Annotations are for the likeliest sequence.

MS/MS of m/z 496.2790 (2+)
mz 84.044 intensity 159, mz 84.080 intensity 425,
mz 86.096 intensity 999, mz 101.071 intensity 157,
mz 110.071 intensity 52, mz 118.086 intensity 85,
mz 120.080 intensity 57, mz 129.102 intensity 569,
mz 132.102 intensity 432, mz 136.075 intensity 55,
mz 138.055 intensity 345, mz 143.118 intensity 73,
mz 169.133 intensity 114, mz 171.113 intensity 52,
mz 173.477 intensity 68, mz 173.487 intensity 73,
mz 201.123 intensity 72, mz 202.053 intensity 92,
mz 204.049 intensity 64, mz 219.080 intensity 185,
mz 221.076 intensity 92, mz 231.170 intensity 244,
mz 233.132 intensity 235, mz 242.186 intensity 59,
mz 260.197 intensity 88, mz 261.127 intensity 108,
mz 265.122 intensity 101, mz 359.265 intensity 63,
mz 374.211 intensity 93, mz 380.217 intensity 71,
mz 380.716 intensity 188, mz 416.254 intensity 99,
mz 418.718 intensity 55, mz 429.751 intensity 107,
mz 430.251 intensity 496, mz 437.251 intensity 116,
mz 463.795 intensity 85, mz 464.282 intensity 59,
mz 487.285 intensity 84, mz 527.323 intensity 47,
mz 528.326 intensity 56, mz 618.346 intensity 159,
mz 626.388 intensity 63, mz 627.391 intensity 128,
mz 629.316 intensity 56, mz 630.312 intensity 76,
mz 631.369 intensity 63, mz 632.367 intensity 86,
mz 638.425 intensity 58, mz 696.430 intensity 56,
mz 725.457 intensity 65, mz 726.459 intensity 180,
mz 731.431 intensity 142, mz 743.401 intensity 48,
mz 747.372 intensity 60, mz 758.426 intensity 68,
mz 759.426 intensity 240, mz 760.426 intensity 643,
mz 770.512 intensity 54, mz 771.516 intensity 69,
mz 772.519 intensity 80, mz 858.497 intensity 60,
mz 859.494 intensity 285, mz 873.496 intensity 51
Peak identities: 84.080 [immonium K-NH3], 86.096 [immonium L/I], 132.102 [y1], 233.132 [a2], 242.186 [y2-H2O], 260.197 [y2], 261.127 [b2], 359.265 [y3], 374.211 [b3], 464.282 [parent-CH4SO^2+], 618.346 [y6], 731.431 [y7]
Match: M[+15.9949]LIGSDVKL
Chance of being right: 0.99
Runners-up: none found
Monoisotopic mass: 990.5420 Da
Precursor error: +1.5 ppm
Intensity explained: 30%
Backbone bonds with an ion: 5 of 8
Protein: Tetratricopeptide repeat protein 28 (TTC28, Q96AY4)
Residues: 1709-1717
Species: Homo sapiens
Observed mass: 990.543 Da

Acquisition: Derived from Homo sapiens. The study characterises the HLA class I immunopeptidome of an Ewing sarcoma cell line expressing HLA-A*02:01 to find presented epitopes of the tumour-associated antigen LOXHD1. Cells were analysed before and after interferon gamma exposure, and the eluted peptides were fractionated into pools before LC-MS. Sample conditions: run type: fraction series; strain: SK-N-MC expressing HLA-A*02:01; material: cells; health: Ewing sarcoma; treatment: interferon gamma; dose: 100 IU/mL; time: 24 h; extract: HLA class I peptides (bb7.2 immunoprecipitation); fraction: 4. The analysis was done without digesting the sample with a protease. Instrument: Orbitrap Fusion, HCD.